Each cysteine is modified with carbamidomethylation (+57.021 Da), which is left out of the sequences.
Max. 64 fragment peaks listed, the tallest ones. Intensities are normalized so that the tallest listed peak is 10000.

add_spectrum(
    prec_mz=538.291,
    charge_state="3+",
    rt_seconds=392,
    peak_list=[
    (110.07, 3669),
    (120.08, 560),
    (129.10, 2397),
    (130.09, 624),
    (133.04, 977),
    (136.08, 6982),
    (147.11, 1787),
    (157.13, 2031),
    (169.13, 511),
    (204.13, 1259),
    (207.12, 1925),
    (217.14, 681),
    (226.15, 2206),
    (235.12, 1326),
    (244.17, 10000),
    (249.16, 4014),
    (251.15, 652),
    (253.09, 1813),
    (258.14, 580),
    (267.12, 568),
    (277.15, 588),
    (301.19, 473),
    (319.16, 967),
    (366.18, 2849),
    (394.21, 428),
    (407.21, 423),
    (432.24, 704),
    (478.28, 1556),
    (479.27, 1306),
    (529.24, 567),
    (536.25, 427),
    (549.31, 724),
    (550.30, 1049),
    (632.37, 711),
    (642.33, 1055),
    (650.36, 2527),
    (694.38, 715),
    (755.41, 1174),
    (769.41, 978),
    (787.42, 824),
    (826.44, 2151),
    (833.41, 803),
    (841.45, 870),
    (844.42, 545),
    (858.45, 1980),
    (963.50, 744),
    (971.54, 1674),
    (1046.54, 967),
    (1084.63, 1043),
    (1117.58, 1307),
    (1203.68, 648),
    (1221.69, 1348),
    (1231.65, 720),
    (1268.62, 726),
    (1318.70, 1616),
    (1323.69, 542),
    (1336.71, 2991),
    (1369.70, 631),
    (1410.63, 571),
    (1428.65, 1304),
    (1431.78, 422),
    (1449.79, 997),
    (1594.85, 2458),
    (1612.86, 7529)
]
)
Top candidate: YLDHLLAHTAPHPK (prob. 99%)
Modified residues: none
Cleavages seen: 12 of 13
Observed mass: 1611.851 Da
Residues whose order the peaks leave open: P11-H12
Peak identities: 110.07 (imm. H), 129.10 (y1-H2O), 130.09 (y1-NH3), 136.08 (imm. Y), 147.11 (y1), 207.12 (int(PH-CO)), 226.15 (y2-H2O), 235.12 (int(PH)), 244.17 (y2), 249.16 (a2), 251.15 (int(HL)), 253.09 (int(DH)), 277.15 (b2), 366.18 (int(LDH)), 394.21 (y7^2), 478.28 (y4), 529.24 (b4), 549.31 (y5), 642.33 (b5), 650.36 (y6), 755.41 (b6), 769.41 (y7-H2O), 787.42 (y7), 826.44 (b7), 858.45 (y8), 963.50 (b8), 971.54 (y9), 1046.54 (b9-H2O), 1084.63 (y10), 1117.58 (b10-H2O), 1203.68 (y11-H2O), 1221.69 (y11), 1318.70 (y12-H2O), 1336.71 (y12), 1369.70 (b12), 1431.78 (y13-H2O), 1449.79 (y13), 1612.86 (p)

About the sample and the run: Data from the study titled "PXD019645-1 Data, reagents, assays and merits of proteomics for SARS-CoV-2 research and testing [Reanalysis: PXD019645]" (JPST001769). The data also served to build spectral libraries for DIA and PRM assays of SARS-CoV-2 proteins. The peptides result from digestion with trypsin. For these measurements the instrument was Orbitrap Fusion Lumos.